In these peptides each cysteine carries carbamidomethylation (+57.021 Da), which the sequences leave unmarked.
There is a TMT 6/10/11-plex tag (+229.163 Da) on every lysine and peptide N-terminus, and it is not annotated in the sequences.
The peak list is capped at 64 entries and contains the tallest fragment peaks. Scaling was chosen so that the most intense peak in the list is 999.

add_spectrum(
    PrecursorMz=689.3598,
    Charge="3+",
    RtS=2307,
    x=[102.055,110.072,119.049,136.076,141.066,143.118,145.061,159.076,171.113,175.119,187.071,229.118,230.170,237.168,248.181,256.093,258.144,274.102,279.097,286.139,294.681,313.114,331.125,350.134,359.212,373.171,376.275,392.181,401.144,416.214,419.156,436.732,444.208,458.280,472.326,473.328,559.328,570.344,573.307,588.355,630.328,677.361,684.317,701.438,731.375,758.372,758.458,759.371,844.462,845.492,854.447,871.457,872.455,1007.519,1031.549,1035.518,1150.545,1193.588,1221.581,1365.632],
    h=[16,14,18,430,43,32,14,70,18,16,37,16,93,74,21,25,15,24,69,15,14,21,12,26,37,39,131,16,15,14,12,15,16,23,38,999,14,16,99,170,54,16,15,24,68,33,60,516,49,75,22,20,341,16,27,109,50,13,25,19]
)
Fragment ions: [(102.055, "immonium E"), (136.076, "immonium Y"), (141.066, "internal-AS-18"), (143.118, "internal-GI-28"), (145.061, "internal-SG"), (159.076, "internal-AS"), (171.113, "internal-GI"), (187.071, "internal-GE"), (229.118, "internal-ID"), (230.170, "cleaved tag"), (237.168, "y2^2"), (256.093, "internal-N[+0.9840]AS-18"), (258.144, "internal-SGI"), (274.102, "internal-N[+0.9840]AS"), (279.097, "internal-YN[+0.9840]"), (286.139, "internal-GID"), (294.681, "y3^2"), (331.125, "internal-N[+0.9840]ASG"), (350.134, "internal-YN[+0.9840]A"), (359.212, "b1"), (373.171, "internal-SGID"), (376.275, "y1"), (392.181, "internal-IYN[+0.9840]"), (458.280, "b2"), (473.328, "y2"), (570.344, "y3-18"), (573.307, "b3"), (588.355, "y3"), (630.328, "b4"), (701.438, "y4"), (731.375, "a5"), (758.458, "y5"), (759.371, "b5"), (844.462, "a6"), (845.492, "y6"), (872.455, "b6"), (1007.519, "a7"), (1031.549, "y8"), (1035.518, "b7"), (1150.545, "b8"), (1193.588, "a9"), (1221.581, "b9"), (1365.632, "b11")]
Plausible peptides:
* EVDGEIYN[+0.9840]ASGIDPK 0.99
Mods: deamidation on N8; Calculated mass: 2065.0621 Da; Intensity explained: 93%; Bonds covered: 14 of 14; Measured neutral mass: 2065.058 Da; Stretches of unproven order: none

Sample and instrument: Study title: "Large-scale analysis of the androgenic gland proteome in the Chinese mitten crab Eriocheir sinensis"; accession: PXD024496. The biological source of the sample is Eriocheir sinensis. The proteins had been digested by trypsin. Peptides were fragmented with HCD and the spectra were recorded on Q Exactive HF.